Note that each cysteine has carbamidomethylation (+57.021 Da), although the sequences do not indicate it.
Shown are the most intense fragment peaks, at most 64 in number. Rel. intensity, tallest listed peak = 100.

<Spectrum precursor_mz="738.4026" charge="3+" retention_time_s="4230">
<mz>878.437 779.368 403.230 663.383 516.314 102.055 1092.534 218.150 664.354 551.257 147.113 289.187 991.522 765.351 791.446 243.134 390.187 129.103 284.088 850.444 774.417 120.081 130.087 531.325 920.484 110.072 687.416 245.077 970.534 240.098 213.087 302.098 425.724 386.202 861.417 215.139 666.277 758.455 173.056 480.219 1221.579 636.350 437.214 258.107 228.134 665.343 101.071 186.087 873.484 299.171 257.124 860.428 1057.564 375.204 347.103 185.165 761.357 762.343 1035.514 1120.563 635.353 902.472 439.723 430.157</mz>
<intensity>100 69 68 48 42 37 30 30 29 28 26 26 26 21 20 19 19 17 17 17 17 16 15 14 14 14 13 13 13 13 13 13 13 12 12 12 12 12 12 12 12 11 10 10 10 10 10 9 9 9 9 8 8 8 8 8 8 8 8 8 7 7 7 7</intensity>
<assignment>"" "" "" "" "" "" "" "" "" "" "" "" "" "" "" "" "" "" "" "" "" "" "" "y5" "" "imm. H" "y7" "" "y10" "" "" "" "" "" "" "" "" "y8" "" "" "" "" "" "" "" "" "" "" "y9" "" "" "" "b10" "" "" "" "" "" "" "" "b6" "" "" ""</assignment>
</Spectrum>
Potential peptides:
- IDGVLHPLPDVSPDAGVALTAR	good
Modified residues: none | Monoisotopic mass: 2212.1852 Da | Precursor mass error: +0.4 ppm | Explained intensity: 8% | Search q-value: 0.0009

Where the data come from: Peptides were produced with trypsin as the protease. Fragmentation: HCD; instrument: Q Exactive HF.